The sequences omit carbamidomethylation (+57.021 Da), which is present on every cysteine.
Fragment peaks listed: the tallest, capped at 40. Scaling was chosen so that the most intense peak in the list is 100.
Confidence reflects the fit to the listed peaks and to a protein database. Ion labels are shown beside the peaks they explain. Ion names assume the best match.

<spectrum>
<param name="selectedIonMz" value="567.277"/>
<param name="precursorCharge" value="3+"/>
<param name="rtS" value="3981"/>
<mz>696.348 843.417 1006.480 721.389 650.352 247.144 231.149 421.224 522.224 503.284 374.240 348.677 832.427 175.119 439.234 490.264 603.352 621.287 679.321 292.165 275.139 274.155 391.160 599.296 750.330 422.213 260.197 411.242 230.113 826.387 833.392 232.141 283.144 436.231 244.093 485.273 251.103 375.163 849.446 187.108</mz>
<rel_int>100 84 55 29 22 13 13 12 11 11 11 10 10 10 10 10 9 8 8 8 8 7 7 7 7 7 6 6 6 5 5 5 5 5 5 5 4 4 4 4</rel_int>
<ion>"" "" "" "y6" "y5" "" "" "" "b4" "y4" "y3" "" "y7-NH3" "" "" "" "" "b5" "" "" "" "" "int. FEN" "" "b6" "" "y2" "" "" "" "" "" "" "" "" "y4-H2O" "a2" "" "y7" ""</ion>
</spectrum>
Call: YDKDVETQAFENLK (near certain, 98%)
Calculated monoisotopic mass: 1698.8101 Da
Intensity explained: 24%
Bonds covered: 9 of 13
Source protein: Lysosomal thiol reductase IP30 (692888, A0A8R2G8H0)
Protein positions: 216-229
Order not fixed by the main ion series: Y1-D4, L13-K14
Likely also present: KYFPYNFR, 2+, precursor 567.79. Ions: y1 175.119, b2 292.165, y3 436.231, b3 439.234, y4 599.296, y5 696.348, y6 843.417, y7 1006.480

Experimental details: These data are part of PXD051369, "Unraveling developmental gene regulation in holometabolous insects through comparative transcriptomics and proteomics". Taxonomy: Bombyx mori. Proteolysis was carried out with trypsin. Which instrument and fragmentation? Orbitrap Exploris 480 and HCD.